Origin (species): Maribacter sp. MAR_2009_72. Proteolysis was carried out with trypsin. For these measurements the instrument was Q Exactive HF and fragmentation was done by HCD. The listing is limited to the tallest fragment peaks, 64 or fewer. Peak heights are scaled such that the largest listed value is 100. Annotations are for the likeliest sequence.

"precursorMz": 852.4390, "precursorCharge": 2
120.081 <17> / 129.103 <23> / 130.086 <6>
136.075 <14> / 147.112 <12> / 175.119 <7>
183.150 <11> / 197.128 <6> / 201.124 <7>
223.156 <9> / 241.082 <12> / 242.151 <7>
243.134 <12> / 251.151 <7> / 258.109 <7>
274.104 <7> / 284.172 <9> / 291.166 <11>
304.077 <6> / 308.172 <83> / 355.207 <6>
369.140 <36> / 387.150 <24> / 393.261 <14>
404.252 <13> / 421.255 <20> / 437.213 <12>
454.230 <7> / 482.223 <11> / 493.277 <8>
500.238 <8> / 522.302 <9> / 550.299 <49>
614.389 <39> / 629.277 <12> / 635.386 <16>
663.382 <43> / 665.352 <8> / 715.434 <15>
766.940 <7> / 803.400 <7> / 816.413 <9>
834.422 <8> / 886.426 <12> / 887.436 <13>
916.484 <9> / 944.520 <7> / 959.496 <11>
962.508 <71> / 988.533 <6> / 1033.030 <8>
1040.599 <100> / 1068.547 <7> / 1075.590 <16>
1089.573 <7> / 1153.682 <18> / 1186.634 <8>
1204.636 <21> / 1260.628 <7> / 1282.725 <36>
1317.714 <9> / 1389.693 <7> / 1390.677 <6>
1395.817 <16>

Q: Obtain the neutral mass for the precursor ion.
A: 1702.863 Da = 2 × (m/z − 1.00728).

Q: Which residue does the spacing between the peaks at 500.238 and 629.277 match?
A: Observed difference: 129.039. Matching residue: glutamate (E). Residue mass: 129.043.

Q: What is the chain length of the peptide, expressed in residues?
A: Length: 14 residues.

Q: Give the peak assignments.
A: y1 = 147.112; y2 = 284.172; y3 = 355.207; y8 = 962.508; y9 = 1075.590; y10 = 1204.636; y11 = 1317.714; b3 = 387.150; b4 = 500.238; b5 = 629.277; y1-H2O = 129.103; y1-NH3 = 130.086; y10-H2O = 1186.634; b2-H2O = 241.082; b3-H2O = 369.140; b4-H2O = 482.223; F immonium = 120.081; Y immonium = 136.075

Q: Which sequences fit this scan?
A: EEQIEIPSIYFAHK, very high, 99%

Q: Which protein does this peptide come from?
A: Sulfate adenylyltransferase subunit 2 (SAMN05192540_0400, A0A1H4JIV1, Maribacter dokdonensis), residues 214 to 227.